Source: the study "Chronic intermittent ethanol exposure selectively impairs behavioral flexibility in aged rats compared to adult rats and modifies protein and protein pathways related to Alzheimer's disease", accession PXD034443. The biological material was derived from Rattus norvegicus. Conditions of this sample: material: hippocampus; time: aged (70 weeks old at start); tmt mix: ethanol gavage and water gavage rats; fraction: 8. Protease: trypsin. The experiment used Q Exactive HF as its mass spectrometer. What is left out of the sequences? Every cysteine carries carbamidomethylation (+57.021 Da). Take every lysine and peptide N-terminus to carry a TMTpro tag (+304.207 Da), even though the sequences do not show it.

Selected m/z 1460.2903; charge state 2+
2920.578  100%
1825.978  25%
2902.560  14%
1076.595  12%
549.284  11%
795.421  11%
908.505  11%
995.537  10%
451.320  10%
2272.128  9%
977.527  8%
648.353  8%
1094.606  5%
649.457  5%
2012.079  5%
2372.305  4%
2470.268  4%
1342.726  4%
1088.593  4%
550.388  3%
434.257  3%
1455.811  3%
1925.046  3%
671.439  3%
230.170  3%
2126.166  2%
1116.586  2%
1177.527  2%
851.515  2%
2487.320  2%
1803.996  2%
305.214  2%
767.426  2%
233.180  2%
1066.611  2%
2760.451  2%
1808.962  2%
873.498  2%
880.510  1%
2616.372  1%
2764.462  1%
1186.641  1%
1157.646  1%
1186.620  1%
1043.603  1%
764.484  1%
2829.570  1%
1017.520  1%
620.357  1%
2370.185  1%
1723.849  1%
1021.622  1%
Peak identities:
451.320	y1 +K
550.388	y2 +V
649.457	y3 +V
873.498	y5 +SD(na)
1043.603	y7 +GI
1157.646	y8 +N
1342.726	y10 +GQ
1455.811	y11 +L
1825.978	y14 +PCI
1925.046	y15 +V
2012.079	y16 +S
434.257	b1 +E
549.284	b2 +D
648.353	b3 +V
795.421	b4 +F
908.505	b5 +L
995.537	b6 +S
1094.606	b7 +V
2370.185	b19
1808.962	y14-17
977.527	b6-18
1076.595	b7-18
620.357	a3
767.426	a4
880.510	a5
1066.611	a7
305.214	cleaved tag
Candidate sequences:
- EDVFLSVPCILGQNGISDVVK with a sodium ion in place of a proton (+21.982 Da); the site is not settled, high
Neutral mass: 2918.566 Da